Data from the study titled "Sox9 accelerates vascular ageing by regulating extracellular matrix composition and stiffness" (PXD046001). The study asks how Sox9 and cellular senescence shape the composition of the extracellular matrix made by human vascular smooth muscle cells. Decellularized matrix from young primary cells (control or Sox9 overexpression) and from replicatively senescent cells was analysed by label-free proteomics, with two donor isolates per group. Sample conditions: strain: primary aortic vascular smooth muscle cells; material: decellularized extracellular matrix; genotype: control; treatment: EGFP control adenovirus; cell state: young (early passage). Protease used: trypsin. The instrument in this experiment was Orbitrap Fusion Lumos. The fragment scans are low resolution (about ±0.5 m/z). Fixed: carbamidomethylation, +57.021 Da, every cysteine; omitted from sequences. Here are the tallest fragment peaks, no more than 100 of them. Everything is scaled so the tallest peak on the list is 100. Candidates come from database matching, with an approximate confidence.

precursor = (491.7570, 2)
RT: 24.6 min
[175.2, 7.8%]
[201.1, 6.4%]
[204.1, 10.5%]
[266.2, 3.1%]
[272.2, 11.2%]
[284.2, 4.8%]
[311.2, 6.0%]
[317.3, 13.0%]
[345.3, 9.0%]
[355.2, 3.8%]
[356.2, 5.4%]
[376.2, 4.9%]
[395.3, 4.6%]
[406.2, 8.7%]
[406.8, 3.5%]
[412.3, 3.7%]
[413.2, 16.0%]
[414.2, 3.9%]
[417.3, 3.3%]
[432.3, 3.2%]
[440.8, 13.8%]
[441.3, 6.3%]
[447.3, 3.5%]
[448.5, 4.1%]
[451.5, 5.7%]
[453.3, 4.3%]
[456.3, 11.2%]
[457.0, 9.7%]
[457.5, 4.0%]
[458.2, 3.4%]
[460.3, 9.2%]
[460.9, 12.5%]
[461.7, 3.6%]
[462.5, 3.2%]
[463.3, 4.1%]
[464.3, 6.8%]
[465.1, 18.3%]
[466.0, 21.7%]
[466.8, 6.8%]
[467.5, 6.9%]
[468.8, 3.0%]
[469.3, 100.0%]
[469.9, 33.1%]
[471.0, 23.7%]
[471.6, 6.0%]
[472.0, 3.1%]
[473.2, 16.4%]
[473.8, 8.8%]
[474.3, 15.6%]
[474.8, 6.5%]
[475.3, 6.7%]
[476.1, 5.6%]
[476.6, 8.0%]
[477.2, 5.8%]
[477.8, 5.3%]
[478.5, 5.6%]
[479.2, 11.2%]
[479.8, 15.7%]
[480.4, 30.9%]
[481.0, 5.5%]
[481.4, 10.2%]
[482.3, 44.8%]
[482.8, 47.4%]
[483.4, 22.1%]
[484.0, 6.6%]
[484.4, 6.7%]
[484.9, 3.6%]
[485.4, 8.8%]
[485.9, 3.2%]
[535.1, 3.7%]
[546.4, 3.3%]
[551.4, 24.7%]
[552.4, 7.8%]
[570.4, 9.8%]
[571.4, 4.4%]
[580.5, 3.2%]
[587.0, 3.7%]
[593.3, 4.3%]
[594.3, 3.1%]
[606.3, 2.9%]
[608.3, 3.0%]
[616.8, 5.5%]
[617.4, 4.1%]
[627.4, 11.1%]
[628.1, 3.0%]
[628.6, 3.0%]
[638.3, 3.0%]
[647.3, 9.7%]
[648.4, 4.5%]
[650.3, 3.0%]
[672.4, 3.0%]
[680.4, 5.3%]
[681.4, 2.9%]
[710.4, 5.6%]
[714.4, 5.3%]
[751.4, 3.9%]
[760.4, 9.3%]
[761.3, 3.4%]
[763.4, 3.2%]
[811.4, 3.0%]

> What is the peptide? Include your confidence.
(pyro)-QGPESRLGR
Confidence in the match: probable, 95%

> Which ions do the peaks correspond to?
y1 175.2, y3 345.3, b3 266.2, b4 395.3, b5 482.3, b6 638.3, b7 751.4, y5-H2O 570.4, b5-H2O 464.3, b5-NH3 465.1, precursor-H2O++ 482.8

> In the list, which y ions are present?
y1 and y3.

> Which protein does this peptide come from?
E3 ubiquitin/ISG15 ligase TRIM25 (TRIM25, Q14258), residues 536 to 544.

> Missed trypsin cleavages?
It contains 1, located after R6.

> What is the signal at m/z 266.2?
m/z 266.2 represents b3, namely the first 3 residues (QGP), charge 1+.